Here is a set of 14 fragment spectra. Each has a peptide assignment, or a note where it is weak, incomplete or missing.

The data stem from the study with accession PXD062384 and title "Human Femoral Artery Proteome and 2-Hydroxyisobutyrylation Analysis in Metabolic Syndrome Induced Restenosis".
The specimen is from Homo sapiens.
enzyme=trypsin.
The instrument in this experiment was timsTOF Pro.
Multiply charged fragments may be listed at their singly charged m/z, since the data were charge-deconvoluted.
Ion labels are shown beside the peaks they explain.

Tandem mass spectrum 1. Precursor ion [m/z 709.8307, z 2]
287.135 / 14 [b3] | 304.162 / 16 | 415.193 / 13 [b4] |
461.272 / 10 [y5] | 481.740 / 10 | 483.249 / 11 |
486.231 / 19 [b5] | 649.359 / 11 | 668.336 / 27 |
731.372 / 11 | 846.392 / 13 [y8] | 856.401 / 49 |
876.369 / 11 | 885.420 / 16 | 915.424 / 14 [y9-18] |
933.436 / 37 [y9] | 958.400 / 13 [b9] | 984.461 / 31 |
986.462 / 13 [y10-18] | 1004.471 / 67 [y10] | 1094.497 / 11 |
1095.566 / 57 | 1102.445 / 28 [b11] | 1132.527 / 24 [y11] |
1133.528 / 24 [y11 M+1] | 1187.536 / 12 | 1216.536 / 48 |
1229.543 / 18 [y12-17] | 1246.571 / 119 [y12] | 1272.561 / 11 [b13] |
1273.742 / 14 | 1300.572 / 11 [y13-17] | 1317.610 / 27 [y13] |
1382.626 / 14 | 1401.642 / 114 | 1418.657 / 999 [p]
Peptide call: TANQASDTFSGIGK and a sodium ion in place of a proton (+21.982 Da), position not fixed by the fragments - good, 90%

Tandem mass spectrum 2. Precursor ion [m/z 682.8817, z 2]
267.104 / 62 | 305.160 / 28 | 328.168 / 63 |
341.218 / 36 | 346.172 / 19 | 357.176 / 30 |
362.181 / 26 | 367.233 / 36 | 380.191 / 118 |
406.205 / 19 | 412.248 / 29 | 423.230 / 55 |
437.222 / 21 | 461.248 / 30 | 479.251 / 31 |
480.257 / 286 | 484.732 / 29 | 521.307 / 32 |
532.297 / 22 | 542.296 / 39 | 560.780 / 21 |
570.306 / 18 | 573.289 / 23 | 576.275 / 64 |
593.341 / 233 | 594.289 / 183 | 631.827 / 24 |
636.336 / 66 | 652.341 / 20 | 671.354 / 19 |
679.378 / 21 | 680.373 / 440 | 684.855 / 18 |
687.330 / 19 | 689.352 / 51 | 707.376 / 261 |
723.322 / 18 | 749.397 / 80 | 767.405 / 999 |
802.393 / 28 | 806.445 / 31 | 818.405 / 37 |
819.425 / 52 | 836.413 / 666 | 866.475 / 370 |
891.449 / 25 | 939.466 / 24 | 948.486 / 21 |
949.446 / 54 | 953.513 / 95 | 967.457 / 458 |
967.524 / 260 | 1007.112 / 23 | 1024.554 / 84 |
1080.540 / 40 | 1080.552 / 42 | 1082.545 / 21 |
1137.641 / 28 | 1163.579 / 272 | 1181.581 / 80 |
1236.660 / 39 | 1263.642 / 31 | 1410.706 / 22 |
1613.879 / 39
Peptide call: not identified

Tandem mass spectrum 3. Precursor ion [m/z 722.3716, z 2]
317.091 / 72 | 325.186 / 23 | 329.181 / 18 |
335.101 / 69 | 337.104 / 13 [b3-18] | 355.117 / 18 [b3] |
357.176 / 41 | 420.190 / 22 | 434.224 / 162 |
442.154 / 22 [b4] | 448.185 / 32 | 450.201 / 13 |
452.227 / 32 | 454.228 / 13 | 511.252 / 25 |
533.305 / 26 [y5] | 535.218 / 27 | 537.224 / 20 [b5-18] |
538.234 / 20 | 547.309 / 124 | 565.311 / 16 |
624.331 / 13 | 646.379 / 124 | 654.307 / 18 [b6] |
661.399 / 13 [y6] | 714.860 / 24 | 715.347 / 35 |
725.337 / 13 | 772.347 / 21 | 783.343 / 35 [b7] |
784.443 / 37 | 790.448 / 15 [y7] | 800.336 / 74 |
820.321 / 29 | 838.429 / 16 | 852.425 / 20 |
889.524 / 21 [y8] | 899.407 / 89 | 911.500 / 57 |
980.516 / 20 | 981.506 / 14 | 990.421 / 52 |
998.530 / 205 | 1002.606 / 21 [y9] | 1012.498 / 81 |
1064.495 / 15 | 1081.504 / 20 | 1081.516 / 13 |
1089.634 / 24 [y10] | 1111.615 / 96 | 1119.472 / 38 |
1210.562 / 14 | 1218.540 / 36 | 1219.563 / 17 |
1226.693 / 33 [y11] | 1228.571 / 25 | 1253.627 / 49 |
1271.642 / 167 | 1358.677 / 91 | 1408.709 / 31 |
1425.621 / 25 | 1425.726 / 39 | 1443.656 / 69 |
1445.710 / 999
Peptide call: CNHSLVEKPFAAK - good, 90%

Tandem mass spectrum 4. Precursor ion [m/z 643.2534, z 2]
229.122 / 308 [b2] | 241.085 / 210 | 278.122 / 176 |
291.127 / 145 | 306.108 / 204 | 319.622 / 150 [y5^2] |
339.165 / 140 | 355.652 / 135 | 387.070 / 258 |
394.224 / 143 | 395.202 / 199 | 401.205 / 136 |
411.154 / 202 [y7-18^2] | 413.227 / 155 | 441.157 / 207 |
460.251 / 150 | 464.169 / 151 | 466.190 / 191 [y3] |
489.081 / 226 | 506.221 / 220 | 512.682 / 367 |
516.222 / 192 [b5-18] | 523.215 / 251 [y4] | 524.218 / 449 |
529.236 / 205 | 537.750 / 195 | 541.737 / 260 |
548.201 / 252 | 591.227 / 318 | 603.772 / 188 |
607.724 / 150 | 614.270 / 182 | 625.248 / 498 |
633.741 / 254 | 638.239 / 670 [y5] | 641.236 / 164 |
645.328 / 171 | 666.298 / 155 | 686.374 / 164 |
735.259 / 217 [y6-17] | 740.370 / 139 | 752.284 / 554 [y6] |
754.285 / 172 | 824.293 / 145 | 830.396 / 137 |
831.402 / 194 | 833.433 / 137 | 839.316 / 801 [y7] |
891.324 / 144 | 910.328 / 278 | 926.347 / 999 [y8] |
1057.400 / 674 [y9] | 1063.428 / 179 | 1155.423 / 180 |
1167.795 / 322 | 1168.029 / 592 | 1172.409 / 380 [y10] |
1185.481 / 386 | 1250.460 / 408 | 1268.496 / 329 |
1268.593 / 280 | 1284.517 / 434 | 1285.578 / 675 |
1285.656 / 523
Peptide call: IDMSSNN(deam)GC(cam)MR - firm, 98%

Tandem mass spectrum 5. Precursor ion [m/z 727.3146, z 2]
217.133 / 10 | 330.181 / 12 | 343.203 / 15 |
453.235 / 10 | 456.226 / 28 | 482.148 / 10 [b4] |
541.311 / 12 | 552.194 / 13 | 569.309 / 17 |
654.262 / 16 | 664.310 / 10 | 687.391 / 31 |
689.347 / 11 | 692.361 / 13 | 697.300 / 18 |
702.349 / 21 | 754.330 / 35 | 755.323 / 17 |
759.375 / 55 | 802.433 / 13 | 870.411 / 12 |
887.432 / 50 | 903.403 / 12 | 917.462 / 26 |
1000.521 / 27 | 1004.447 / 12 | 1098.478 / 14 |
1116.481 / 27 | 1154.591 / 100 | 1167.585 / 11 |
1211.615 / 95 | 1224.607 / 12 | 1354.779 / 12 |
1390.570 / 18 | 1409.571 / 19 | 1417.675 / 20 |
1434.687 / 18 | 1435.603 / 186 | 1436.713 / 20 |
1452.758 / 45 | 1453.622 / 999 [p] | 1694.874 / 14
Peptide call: QSEDSTFYLGER with a sodium ion in place of a proton (+21.982 Da) (unlocalised) - speculative, 35%

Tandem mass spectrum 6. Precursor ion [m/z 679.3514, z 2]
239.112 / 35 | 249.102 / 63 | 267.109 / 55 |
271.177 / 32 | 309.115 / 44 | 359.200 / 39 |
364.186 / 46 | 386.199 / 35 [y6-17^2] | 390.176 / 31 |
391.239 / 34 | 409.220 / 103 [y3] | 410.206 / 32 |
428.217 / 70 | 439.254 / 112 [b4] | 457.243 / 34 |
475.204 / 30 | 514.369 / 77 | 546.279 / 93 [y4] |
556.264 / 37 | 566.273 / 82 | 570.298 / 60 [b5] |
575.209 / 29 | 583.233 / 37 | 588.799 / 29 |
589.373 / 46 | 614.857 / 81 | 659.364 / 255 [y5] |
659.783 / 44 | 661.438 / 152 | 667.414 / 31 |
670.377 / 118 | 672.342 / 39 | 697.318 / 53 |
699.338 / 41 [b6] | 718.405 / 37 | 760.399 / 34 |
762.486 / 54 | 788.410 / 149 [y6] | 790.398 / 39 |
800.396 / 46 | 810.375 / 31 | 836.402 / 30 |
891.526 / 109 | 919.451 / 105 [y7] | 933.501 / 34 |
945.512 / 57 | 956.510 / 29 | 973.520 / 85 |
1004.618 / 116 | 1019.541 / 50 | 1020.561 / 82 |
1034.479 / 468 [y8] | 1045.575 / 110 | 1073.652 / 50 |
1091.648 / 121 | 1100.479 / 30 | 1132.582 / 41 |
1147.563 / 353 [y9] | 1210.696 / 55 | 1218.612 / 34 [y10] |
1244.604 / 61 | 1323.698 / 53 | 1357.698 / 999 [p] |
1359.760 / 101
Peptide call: (+26)-LALDMEIHAYR - fair, 75%

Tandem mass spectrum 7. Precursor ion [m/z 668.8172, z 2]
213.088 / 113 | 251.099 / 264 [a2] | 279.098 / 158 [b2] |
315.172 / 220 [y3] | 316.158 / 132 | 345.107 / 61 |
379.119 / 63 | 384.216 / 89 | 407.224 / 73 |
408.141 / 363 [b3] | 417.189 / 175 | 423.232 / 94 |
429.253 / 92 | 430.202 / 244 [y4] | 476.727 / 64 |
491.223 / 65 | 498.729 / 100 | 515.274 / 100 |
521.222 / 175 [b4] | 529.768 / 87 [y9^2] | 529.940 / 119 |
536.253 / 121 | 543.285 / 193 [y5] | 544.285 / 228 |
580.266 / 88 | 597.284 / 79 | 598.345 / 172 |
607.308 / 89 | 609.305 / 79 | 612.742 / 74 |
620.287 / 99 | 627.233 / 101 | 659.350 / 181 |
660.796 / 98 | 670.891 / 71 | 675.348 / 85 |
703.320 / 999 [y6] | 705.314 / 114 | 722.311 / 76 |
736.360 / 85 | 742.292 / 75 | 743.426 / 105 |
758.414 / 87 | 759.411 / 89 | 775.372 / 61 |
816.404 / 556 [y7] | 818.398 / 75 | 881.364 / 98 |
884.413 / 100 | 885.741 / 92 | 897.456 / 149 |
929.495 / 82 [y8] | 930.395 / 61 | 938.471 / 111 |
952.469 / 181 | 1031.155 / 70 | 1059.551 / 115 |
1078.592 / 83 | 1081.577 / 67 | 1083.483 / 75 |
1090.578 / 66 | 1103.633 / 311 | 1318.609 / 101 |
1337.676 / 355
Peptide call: DYELLC(cam)LDGT(-h2o)R - fair, 75%; alternatively DYELLC(cam)LD(-h2o)GTR - speculative, 10%

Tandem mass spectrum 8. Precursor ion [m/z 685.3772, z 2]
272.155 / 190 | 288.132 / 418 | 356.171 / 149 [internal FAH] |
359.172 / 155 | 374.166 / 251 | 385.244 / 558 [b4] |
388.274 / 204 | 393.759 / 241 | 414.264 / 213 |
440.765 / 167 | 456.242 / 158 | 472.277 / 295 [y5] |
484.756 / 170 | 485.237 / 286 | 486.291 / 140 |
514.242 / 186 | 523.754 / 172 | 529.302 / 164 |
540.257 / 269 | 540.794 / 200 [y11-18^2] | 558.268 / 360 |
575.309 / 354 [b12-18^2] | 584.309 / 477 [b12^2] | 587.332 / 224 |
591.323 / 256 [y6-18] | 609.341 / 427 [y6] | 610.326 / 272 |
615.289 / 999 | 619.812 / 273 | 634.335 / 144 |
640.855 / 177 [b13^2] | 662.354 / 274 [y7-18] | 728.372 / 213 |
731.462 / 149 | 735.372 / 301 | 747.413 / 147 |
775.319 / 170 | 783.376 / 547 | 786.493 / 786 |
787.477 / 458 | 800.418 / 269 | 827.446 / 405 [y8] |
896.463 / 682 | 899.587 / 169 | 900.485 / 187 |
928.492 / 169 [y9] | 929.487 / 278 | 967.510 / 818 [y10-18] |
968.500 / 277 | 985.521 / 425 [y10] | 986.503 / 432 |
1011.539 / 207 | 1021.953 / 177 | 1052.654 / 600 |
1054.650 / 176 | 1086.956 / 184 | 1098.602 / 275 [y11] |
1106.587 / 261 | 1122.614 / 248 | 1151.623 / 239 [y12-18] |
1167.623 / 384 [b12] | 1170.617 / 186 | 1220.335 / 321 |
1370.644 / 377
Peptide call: SLALGTFAHTPALA - firm, 99%

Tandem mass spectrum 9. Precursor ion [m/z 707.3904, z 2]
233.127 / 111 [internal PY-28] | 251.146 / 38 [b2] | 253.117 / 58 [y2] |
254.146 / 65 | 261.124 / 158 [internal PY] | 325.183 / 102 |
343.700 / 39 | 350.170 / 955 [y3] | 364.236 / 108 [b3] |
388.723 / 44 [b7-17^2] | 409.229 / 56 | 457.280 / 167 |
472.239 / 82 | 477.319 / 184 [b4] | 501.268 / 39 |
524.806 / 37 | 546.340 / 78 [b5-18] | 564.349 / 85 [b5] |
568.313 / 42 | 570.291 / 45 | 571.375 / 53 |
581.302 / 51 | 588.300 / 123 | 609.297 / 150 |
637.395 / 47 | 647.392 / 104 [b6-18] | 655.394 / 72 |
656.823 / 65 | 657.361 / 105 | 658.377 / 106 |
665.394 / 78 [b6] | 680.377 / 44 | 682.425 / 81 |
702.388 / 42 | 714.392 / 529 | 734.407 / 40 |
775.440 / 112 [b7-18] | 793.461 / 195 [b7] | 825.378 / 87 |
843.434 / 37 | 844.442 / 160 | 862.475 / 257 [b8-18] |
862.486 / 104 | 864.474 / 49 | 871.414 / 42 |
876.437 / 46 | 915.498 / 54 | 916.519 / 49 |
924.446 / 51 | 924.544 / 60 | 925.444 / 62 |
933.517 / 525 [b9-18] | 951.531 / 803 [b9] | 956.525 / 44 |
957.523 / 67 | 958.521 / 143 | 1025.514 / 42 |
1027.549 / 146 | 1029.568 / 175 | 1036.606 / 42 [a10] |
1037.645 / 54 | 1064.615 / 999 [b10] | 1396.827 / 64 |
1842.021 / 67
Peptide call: IHLISTQSAIPYA - firm, 99%

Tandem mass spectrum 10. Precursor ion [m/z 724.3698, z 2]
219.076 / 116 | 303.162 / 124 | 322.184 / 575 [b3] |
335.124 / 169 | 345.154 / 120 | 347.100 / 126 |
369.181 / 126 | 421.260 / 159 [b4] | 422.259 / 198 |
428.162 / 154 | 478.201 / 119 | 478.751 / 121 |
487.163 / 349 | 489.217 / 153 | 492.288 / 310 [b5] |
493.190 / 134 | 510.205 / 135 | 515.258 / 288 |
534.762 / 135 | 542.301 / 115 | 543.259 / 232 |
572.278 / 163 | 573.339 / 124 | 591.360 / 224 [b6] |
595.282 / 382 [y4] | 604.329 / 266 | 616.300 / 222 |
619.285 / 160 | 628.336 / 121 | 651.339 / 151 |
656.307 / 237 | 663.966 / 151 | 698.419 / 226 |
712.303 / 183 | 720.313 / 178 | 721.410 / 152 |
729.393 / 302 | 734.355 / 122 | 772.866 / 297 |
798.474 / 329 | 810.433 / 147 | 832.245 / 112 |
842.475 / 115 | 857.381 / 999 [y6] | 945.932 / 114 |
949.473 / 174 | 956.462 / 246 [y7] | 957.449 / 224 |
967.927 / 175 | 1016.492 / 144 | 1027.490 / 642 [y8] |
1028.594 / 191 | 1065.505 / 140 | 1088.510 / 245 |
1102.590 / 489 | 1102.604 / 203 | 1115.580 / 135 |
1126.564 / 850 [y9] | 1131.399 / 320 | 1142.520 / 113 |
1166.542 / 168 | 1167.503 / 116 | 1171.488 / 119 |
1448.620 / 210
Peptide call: AHLVAVFN(deam)EYQR - fair, 75%

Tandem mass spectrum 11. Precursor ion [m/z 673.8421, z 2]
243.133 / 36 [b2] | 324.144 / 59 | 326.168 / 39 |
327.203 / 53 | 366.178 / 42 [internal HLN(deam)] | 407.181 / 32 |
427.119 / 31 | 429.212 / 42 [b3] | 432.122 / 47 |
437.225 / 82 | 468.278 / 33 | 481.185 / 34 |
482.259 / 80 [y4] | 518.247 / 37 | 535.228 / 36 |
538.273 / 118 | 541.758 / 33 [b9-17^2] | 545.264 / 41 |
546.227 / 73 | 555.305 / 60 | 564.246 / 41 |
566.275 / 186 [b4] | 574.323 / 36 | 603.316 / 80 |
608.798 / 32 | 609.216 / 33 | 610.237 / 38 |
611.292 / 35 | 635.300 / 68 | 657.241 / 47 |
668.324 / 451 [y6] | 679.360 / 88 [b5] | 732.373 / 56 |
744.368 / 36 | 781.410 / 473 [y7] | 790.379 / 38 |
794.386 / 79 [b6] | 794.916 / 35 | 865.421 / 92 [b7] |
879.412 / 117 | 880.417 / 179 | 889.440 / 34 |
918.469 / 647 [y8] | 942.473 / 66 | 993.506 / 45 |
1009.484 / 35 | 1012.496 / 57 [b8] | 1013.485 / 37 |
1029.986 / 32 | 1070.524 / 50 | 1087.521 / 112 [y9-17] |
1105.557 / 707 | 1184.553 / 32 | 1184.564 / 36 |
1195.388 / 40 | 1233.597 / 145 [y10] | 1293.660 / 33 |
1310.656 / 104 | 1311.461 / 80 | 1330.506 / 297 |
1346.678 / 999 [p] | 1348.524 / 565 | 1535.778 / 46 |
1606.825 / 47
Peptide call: IEWHLN(deam)AFSTK - firm, 99%

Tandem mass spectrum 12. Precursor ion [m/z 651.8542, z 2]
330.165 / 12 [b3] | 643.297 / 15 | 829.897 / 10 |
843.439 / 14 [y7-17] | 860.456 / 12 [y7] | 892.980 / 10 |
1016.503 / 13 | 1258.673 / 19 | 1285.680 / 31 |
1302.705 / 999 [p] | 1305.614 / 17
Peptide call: TEVIPPLIENR + a sodium ion in place of a proton (+21.982 Da) (site open) - tentative, 40%

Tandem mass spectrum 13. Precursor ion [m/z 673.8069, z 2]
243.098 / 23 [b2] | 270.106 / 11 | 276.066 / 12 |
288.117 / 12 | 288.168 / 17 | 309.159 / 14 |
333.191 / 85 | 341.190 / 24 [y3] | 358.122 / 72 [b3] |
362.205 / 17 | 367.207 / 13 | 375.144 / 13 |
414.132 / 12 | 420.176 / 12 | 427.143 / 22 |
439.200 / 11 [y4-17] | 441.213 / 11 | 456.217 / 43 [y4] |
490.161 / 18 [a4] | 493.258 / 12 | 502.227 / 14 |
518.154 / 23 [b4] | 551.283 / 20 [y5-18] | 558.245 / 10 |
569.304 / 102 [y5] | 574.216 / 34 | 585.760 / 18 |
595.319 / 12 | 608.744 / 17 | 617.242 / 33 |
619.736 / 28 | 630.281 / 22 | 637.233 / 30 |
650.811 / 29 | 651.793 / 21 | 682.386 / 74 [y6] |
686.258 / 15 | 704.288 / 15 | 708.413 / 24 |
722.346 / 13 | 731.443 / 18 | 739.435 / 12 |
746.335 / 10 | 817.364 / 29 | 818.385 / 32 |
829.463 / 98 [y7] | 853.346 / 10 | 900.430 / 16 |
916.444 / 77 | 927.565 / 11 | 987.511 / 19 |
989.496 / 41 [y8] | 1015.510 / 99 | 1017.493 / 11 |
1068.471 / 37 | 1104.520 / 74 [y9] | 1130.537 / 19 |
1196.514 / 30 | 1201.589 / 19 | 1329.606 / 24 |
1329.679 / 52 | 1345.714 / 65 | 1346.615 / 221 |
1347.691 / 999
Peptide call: (+26)-SEDC(cam)FILDHGK - good, 85%

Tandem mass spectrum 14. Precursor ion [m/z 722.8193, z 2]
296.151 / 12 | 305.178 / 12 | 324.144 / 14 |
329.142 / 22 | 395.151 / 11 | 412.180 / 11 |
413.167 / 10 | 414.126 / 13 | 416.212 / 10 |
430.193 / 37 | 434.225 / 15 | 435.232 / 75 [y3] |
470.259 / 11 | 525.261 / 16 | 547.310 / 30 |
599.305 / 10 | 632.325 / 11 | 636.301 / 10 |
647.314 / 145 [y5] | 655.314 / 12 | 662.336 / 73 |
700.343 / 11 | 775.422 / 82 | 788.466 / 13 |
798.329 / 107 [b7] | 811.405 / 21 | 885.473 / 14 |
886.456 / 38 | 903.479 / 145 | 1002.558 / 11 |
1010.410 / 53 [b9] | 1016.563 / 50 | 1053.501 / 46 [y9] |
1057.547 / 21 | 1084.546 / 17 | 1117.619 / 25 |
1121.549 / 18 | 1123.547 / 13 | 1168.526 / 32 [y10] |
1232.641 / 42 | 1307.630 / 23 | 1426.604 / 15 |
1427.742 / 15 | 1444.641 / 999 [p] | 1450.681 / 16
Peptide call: FEDGVLDPDYPR with a sodium ion in place of a proton (+21.982 Da) (unlocalised) - tentative, 40%